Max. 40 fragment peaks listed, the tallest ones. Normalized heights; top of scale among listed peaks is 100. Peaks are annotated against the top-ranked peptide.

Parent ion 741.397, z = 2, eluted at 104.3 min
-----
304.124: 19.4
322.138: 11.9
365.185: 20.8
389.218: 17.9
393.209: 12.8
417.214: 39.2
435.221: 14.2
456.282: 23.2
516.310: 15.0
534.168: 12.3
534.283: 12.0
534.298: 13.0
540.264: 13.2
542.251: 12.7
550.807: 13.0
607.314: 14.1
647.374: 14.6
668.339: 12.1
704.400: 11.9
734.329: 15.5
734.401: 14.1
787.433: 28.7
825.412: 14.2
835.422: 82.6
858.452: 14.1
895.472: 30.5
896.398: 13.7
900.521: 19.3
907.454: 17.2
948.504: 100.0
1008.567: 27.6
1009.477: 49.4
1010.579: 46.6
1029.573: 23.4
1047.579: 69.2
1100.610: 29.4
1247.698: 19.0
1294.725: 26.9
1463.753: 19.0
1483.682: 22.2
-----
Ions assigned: 948.504 [y8] | 835.422 [y7] | 1047.579 [y9] | 417.214 [b4-H2O] | 1029.573 [y9-H2O] | 365.185 [y3] | 304.124 [b3-H2O] | 1247.698 [y11] | 647.374 [b6] | 435.221 [b4] | 607.314 [y5] | 534.298 [b5] | 322.138 [b3]
Top candidate: SFSLVIIDEISMK
Conf.: firm
Modified residues: none
Formula: C67H112N14O21S
Explained intensity: 45%
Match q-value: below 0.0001
Stretches of unproven order: S1-F2, I7-D8, E9-I10, S11-K13

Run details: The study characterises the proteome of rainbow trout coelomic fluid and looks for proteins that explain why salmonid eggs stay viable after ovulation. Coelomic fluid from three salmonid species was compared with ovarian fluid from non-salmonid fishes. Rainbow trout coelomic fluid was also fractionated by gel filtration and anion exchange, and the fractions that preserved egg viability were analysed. Digested with trypsin. Spectra from timsTOF Pro.